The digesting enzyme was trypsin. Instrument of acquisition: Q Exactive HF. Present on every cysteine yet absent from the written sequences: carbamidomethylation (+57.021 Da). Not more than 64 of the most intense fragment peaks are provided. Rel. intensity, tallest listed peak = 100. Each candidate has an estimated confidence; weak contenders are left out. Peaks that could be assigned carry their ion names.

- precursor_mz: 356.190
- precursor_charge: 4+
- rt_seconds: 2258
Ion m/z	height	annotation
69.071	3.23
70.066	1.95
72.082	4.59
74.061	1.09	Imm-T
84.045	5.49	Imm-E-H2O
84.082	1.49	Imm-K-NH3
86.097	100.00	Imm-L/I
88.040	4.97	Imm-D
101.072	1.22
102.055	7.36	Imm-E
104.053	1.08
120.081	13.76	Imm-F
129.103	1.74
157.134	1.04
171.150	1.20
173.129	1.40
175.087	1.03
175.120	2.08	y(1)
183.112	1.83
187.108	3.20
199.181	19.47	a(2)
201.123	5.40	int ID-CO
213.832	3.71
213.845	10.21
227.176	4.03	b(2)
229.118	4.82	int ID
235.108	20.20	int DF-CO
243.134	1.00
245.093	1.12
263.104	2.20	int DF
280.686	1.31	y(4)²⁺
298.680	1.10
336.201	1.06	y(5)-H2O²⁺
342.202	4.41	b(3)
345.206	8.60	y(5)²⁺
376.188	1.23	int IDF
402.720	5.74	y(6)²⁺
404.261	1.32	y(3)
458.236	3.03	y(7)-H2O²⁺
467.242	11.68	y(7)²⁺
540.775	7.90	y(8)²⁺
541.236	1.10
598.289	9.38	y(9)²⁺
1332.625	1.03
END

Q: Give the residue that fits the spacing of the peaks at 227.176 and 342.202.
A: The two peaks differ by 115.026; this matches aspartate (D), residue mass 115.027.

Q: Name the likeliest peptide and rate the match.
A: LIDFEDERKTR
Confidence: 99%